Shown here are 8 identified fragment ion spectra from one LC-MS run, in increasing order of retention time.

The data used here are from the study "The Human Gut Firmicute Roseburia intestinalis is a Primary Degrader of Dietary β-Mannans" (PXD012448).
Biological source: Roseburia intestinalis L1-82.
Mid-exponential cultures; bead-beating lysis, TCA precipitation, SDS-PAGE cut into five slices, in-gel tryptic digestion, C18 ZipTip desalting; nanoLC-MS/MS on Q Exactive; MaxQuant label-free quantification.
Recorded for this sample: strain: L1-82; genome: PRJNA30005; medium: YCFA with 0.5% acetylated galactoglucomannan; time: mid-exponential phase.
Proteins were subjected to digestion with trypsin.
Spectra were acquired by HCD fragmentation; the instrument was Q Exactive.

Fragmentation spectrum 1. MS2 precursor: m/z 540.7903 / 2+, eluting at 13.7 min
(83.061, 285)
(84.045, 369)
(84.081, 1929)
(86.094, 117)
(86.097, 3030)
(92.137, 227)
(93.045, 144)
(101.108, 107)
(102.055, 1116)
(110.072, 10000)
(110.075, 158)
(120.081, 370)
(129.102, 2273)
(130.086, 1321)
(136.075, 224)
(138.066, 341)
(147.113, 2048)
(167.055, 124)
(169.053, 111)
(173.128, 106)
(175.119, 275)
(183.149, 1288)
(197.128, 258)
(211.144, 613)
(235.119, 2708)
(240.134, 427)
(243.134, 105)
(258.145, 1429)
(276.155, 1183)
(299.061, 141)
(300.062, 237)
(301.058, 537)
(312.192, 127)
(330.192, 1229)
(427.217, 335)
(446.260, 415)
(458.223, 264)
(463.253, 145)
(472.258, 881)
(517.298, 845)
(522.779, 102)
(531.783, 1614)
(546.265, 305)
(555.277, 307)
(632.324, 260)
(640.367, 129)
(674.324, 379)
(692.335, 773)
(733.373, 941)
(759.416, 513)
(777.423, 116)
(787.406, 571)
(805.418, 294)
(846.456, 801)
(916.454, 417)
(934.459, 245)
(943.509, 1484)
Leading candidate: HPLTDAGIEK
P(correct): 99%
Peaks accounted for: 84.045 [E-H2O immonium], 84.081 [K-NH3 immonium], 86.097 [L/I immonium], 101.108 [K immonium], 102.055 [E immonium], 110.072 [H immonium], 129.102 [y1-H2O], 130.086 [y1-NH3], 147.113 [y1], 183.149 [PL-CO internal], 211.144 [PL internal], 235.119 [b2], 243.134 [IE internal], 258.145 [y2-H2O], 276.155 [y2], 312.192 [PLT internal], 330.192 [b3-H2O], 427.217 [PLTD internal], 446.260 [y4], 463.253 [y9-H2O++], 472.258 [y9++], 517.298 [y5], 531.783 [parent-H2O++], 546.265 [b5-H2O], 555.277 [PLTDAG internal], 632.324 [y6], 674.324 [b7-H2O], 692.335 [b7], 733.373 [y7], 777.423 [a8], 787.406 [b8-H2O], 805.418 [b8], 846.456 [y8], 916.454 [b9-H2O], 934.459 [b9], 943.509 [y9]

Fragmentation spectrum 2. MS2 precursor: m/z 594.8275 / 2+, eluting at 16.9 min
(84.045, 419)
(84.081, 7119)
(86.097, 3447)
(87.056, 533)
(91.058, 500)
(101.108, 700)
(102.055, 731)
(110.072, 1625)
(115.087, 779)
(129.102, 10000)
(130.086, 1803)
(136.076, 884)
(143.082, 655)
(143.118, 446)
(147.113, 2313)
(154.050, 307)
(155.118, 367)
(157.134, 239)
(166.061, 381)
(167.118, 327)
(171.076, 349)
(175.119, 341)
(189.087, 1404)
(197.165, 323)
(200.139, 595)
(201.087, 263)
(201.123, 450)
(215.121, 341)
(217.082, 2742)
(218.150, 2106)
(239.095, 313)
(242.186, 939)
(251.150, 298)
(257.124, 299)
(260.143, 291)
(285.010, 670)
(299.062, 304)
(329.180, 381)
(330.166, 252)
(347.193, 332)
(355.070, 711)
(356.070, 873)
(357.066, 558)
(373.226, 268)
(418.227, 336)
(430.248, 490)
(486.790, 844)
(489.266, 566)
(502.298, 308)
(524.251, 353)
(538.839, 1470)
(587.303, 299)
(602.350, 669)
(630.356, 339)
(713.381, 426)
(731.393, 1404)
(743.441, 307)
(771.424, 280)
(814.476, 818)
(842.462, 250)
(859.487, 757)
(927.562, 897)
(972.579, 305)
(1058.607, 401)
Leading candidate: SELKELAAEAK
P(correct): 99%
Peaks accounted for: 84.045 [E-H2O immonium], 84.081 [K-NH3 immonium], 86.097 [L/I immonium], 101.108 [K immonium], 102.055 [E immonium], 129.102 [y1-H2O], 130.086 [y1-NH3], 147.113 [y1], 189.087 [a2], 200.139 [y2-H2O], 201.123 [y2-NH3], 217.082 [b2], 218.150 [y2], 329.180 [y3-H2O], 330.166 [b3], 347.193 [y3], 418.227 [y4], 430.248 [y8++], 486.790 [y9++], 489.266 [y5], 587.303 [b5], 602.350 [y6], 713.381 [y7-H2O], 731.393 [y7], 771.424 [b7], 842.462 [b8], 859.487 [y8], 972.579 [y9]

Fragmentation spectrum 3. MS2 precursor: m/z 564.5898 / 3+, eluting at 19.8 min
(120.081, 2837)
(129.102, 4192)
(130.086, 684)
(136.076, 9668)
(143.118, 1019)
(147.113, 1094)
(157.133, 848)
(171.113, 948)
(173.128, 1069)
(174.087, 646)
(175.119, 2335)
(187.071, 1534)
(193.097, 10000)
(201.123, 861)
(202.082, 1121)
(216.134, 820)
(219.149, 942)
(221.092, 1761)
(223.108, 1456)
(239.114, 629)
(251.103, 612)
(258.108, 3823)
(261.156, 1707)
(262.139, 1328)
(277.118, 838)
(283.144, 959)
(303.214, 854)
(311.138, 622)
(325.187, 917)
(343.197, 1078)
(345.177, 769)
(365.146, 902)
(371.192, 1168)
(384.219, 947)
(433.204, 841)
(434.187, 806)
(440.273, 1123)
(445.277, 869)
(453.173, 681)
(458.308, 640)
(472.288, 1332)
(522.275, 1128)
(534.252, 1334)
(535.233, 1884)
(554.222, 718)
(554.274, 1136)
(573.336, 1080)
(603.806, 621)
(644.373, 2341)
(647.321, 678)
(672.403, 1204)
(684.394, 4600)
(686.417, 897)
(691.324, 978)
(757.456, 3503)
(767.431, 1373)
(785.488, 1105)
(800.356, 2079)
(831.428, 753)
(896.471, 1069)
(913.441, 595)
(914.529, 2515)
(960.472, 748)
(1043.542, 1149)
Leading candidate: GYNSYFEM(ox)PFHKR
P(correct): 90%
Peaks accounted for: 120.081 [F immonium], 136.076 [Y immonium], 175.119 [y1], 193.097 [a2], 221.092 [b2], 303.214 [y2], 365.146 [YNS internal], 440.273 [y3], 522.275 [y8-CH4SO++], 554.274 [y8++], 684.394 [y5], 767.431 [y6-CH4SO], 831.428 [y6], 896.471 [y7-CH4SO], 960.472 [y7], 1043.542 [y8-CH4SO]

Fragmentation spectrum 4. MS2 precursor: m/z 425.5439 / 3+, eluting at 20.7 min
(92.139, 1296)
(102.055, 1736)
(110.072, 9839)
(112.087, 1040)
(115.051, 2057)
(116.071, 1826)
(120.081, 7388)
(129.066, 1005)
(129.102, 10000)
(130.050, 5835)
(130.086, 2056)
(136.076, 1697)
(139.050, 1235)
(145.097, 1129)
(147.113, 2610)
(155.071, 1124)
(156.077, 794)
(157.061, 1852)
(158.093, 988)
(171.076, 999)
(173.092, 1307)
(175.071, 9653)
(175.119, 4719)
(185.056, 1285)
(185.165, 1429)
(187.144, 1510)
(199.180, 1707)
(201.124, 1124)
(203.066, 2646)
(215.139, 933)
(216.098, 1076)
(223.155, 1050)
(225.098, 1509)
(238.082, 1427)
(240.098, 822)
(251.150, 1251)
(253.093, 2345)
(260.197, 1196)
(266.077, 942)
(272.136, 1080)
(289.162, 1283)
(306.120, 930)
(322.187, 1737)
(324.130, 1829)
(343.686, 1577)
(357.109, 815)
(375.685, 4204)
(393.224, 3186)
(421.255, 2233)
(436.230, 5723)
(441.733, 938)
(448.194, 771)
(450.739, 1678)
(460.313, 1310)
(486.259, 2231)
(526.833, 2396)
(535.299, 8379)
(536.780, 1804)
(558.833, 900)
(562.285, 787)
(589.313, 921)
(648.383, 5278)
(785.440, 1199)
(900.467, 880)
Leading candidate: DSTADHLVFNR
P(correct): 99%
Peaks accounted for: 110.072 [H immonium], 112.087 [R-NH3 immonium], 120.081 [F immonium], 145.097 [TA-CO internal], 158.093 [y1-NH3], 173.092 [TA internal], 175.071 [a2], 175.119 [y1], 185.056 [b2-H2O], 203.066 [b2], 223.155 [HL-CO internal], 225.098 [DH-CO internal], 251.150 [HL internal], 253.093 [DH internal], 272.136 [y2-NH3], 289.162 [y2], 324.130 [ADH internal], 393.224 [y6++], 436.230 [y3], 441.733 [y7-H2O++], 450.739 [y7++], 486.259 [y8++], 535.299 [y4], 536.780 [y9++], 648.383 [y5], 785.440 [y6], 900.467 [y7]

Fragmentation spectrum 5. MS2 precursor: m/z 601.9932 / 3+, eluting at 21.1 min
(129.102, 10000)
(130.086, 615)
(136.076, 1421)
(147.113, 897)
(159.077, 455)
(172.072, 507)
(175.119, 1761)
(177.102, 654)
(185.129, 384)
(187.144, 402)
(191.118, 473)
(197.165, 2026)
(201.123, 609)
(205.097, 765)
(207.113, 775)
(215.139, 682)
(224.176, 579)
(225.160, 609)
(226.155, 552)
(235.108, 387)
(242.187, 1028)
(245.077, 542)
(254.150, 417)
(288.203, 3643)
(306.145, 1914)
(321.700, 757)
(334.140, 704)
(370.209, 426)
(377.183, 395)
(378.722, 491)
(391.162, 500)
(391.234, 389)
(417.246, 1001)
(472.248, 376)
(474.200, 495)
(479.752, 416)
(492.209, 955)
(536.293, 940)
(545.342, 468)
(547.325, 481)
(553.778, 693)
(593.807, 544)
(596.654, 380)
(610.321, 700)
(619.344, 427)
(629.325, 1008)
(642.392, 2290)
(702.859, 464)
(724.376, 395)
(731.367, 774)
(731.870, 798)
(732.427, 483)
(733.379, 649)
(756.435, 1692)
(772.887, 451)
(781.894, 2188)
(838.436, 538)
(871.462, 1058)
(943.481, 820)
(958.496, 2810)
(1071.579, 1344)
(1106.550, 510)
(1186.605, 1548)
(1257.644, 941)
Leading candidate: KITGFADLSDNPKEIR
P(correct): 99%
Peaks accounted for: 159.077 [TG internal], 175.119 [y1], 177.102 [GF-CO internal], 187.144 [IT-CO internal], 201.123 [LS internal], 205.097 [GF internal], 215.139 [IT internal], 224.176 [b2-H2O], 225.160 [b2-NH3], 226.155 [PK internal], 242.187 [b2], 288.203 [y2], 306.145 [TGF internal], 321.700 [y5++], 334.140 [FAD internal], 370.209 [y6-NH3++], 377.183 [TGFA internal], 378.722 [y6++], 391.162 [GFAD internal], 417.246 [y3], 479.752 [y8++], 536.293 [y9++], 545.342 [y4], 547.325 [b5], 593.807 [y10++], 629.325 [y11++], 642.392 [y5], 702.859 [y12++], 731.367 [y13++], 731.870 [y13++ 13C], 756.435 [y6], 772.887 [y14-H2O++], 781.894 [y14++], 838.436 [y15++], 871.462 [y7], 958.496 [y8], 1071.579 [y9], 1186.605 [y10], 1257.644 [y11]

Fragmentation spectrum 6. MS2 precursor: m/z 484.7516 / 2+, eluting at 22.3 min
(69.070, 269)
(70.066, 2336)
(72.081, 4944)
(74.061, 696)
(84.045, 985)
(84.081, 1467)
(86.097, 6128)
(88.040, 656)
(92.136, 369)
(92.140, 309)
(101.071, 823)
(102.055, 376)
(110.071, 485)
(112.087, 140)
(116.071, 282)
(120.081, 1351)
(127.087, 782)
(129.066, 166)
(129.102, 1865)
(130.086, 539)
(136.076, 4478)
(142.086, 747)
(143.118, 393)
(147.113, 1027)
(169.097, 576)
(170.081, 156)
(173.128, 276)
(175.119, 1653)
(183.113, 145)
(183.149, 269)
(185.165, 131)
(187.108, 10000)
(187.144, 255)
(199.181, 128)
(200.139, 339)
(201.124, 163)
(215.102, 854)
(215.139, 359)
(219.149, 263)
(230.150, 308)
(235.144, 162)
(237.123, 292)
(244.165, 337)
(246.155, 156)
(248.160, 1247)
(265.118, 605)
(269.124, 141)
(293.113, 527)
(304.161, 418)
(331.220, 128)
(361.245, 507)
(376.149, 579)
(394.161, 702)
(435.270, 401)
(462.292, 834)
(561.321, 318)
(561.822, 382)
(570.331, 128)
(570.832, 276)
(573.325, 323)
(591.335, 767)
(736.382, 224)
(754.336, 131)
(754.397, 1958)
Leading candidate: DVYETLTK
P(correct): 99%
Peaks accounted for: 72.081 [V immonium], 74.061 [T immonium], 84.045 [E-H2O immonium], 84.081 [K-NH3 immonium], 86.097 [L/I immonium], 88.040 [a1], 102.055 [E immonium], 129.102 [y1-H2O], 130.086 [y1-NH3], 136.076 [Y immonium], 147.113 [y1], 187.108 [a2], 187.144 [TL-CO internal], 215.102 [b2], 215.139 [TL internal], 230.150 [y2-H2O], 248.160 [y2], 265.118 [YE-CO internal], 293.113 [YE internal], 361.245 [y3], 376.149 [YET-H2O internal], 394.161 [YET internal], 462.292 [y4], 573.325 [y5-H2O], 591.335 [y5], 736.382 [y6-H2O], 754.397 [y6]

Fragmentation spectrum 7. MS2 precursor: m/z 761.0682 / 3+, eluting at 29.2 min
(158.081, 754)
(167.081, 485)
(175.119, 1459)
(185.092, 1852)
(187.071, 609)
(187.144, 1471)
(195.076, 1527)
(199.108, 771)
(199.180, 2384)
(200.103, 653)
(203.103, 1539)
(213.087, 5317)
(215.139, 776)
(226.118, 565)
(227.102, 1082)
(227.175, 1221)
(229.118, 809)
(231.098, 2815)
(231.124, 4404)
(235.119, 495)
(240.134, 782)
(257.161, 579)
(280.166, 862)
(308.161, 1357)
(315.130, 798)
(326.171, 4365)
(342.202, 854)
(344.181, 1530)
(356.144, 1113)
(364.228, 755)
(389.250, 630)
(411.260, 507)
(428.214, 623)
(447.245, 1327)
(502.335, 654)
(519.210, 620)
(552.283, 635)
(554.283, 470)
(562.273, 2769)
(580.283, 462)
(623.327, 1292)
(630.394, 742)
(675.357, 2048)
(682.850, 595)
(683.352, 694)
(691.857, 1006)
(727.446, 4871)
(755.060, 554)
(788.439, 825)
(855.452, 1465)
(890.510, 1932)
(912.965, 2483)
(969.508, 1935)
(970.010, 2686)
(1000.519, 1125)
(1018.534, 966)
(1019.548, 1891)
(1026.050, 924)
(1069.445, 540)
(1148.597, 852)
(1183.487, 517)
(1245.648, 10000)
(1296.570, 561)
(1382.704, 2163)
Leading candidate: ETLLDAQKHPEEYPQLTIR
P(correct): 99%
Peaks accounted for: 175.119 [y1], 187.071 [DA internal], 187.144 [TL-CO internal], 199.108 [PE-CO internal], 199.180 [LL-CO internal], 200.103 [AQ internal], 203.103 [a2], 213.087 [b2-H2O], 215.139 [TL internal], 226.118 [PQ internal], 227.102 [PE internal], 227.175 [LL internal], 229.118 [LD internal], 231.098 [b2], 235.119 [HP internal], 257.161 [QK internal], 315.130 [DAQ internal], 326.171 [b3-H2O], 342.202 [LLD internal], 344.181 [b3], 356.144 [PEE internal], 364.228 [y6++], 389.250 [y3], 428.214 [LDAQ internal], 502.335 [y4], 519.210 [PEEY internal], 554.283 [b5-H2O], 623.327 [y10++], 630.394 [y5], 682.850 [y11-H2O++], 683.352 [y11-H2O++ 13C], 691.857 [y11++], 727.446 [y6], 755.060 [parent-H2O+++], 855.452 [y14++], 890.510 [y7], 912.965 [y15++], 969.508 [y16++], 970.010 [y16++ 13C], 1018.534 [b9-H2O], 1019.548 [y8], 1026.050 [y17++], 1148.597 [y9], 1245.648 [y10], 1382.704 [y11]

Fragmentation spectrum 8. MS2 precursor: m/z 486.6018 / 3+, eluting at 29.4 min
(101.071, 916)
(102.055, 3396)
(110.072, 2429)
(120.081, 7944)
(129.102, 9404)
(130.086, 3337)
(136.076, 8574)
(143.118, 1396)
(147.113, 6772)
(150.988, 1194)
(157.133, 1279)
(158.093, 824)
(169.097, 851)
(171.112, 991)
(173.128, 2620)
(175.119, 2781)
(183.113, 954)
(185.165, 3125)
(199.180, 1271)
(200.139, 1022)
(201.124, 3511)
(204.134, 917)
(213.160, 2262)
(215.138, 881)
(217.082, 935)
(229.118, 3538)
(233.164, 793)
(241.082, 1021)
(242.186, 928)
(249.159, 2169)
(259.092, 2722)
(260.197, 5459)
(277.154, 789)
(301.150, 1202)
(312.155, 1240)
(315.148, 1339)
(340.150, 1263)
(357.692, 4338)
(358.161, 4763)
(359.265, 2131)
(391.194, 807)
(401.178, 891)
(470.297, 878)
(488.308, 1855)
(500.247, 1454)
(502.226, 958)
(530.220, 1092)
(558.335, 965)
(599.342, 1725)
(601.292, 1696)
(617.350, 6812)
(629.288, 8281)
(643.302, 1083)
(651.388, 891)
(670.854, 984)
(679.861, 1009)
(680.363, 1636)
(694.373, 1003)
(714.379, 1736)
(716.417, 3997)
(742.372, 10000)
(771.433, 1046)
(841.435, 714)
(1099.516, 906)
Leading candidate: VERDELVEEVLK
P(correct): 99%
Peaks accounted for: 102.055 [E immonium], 129.102 [y1-H2O], 130.086 [y1-NH3], 147.113 [y1], 185.165 [LV-CO internal], 201.124 [a2], 213.160 [LV internal], 229.118 [b2], 241.082 [EE-H2O internal], 242.186 [y2-H2O], 259.092 [EE internal], 260.197 [y2], 315.148 [b5++], 340.150 [DEL-H2O internal], 358.161 [DEL internal], 359.265 [y3], 401.178 [ERD internal], 470.297 [y4-H2O], 488.308 [y4], 500.247 [b4], 530.220 [ERDE internal], 599.342 [y5-H2O], 601.292 [a5], 617.350 [y5], 629.288 [b5], 670.854 [y11-H2O++], 679.861 [y11++], 680.363 [y11++ 13C], 714.379 [a6], 716.417 [y6], 742.372 [b6], 841.435 [b7], 1099.516 [b9]